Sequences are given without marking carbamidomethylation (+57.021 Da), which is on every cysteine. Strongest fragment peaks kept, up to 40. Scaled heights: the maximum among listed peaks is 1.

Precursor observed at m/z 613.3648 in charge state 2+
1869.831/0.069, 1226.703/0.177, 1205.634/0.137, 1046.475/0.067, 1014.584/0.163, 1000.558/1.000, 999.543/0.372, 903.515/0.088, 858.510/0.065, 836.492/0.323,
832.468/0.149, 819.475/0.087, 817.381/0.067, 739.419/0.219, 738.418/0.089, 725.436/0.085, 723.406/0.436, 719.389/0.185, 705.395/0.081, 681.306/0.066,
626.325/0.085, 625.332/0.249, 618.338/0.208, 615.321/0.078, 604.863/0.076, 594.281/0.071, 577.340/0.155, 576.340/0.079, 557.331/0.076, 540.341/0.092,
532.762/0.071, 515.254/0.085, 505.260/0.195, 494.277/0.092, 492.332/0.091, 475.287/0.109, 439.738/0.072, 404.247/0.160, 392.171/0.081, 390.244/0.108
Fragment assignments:
- y4, 404.25
- y5, 475.29
- y6, 576.34
- y7, 723.41
- y8, 836.49
- y9, 999.54
- b3, 390.24
- y7-H2O, 705.40
- y8-NH3, 819.48
Proposed peptide: LIYLFTAGLSK [99%]
Elemental formula: C60H96N12O15; Theoretical neutral mass: 1224.7118 Da; Matched intensity: 28%; Backbone bonds with an ion: 6 of 10; Protein match: Stabilin-1 (STAB1, Q9NY15); Protein positions: 559-569; Precursor neutral mass: 1224.715 Da; Order taken from the database: G8-K11

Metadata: This one is from Homo sapiens. Digestion protease: trypsin. The spectra were recorded on maXis.